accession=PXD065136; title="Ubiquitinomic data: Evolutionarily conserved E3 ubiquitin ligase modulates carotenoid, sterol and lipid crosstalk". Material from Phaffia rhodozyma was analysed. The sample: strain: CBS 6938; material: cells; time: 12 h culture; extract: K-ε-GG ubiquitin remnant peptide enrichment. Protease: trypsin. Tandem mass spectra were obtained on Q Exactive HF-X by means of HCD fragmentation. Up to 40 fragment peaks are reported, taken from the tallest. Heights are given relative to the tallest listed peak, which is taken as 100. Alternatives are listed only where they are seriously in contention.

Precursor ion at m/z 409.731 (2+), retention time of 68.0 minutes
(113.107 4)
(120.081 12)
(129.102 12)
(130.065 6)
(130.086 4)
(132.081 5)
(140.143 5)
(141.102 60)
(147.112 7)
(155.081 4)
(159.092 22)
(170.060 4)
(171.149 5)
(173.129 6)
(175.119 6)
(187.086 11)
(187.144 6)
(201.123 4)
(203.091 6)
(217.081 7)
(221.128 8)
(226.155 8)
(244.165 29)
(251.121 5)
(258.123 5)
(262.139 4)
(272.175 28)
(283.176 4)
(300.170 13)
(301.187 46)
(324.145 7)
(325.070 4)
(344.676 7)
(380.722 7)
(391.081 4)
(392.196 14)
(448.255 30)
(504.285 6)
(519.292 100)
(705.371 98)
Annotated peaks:
y1 147.112
y2 244.165
y3 301.187
y4 448.255
y5 519.292
y6 705.371
b2 300.170
y1-H2O 129.102
y1-NH3 130.086
y2-H2O 226.155
y3-H2O 283.176
y6-NH3^2+ 344.676
a2 272.175
internal GP 155.081
internal WA 258.123
imm. F 120.081
imm. W 159.092
Candidate sequences:
1. IWAFGPK (0.99)
Modifications: none
Formula: C42H59N9O8
Theoretical neutral mass: 817.4487 Da
Explained intensity: 69%
Bond coverage: 6 of 6
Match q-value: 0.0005
Taxon: Phaffia rhodozyma
Observed mass: 817.447 Da
Order not shown by the fragments: none